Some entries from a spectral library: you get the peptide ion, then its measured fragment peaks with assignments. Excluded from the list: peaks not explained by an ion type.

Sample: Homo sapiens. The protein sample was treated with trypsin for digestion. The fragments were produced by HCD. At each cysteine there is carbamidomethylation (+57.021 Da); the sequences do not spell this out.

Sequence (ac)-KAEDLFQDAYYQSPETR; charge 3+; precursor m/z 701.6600
120.081	46	imm F
136.076	100	imm Y
175.120	18	y1
227.103	5	internal PE
244.093	11	internal QD
276.136	6	internal FQ
276.167	53	y2
292.130	8	internal YQ
353.184	5	b3-H2O
391.163	8	internal FQD
485.238	28	y4-NH3
502.264	48	y4
571.286	7	y5-H2O
581.294	3	b5-H2O
589.296	82	y5
699.339	13	y6-H2O
717.354	39	y6
880.421	38	y7
971.458	11	b8-H2O
989.464	13	b8
1042.478	11	b9-H2O
1043.486	15	y8
1060.511	14	b9
1205.560	6	b10-H2O
1206.557	6	b10-H2O iso1
1223.571	7	b10
Certainty: 0.99